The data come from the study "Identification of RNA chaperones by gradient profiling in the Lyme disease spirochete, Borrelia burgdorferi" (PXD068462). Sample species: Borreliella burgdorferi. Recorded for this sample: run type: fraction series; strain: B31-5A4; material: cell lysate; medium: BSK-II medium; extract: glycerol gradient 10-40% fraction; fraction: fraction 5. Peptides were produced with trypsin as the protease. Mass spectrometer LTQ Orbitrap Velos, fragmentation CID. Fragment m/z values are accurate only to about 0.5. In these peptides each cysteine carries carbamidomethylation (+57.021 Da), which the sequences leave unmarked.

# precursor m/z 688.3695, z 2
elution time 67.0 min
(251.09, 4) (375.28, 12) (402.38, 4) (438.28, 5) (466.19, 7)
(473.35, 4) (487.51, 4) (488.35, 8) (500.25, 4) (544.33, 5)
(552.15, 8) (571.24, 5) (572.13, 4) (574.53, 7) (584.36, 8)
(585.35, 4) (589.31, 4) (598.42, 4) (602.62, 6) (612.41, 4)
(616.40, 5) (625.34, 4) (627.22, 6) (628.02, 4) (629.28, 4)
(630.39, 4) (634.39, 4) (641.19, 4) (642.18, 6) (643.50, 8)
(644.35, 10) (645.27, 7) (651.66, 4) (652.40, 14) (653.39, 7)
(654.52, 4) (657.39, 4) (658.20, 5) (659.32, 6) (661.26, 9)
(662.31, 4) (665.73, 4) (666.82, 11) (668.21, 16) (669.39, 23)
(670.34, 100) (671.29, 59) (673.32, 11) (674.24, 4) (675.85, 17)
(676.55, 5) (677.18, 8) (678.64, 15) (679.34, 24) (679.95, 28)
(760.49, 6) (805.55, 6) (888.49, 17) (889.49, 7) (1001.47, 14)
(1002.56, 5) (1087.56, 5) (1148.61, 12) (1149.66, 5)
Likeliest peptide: NLFIQTDAAINR, 99%
Formula: C60H98N18O19; Intensity explained: 22%; Backbone bonds with an ion: 9 of 11; From protein: Periplasmic serine protease DO (BB_0104, O51131); Precursor neutral mass: 1374.724 Da; Residues the ladder does not order: N1-L2, N11-R12
Ion assignments:
b3	375.28
y3	402.38
y4	473.35
b4	488.35
y5	544.33
b5-18	598.42
b5	616.40
y6	659.32
prec-18^2	679.34
y7	760.49
y8	888.49
y8+i	889.49
y9	1001.47
y9+i	1002.56
b10	1087.56
y10	1148.61
y10+i	1149.66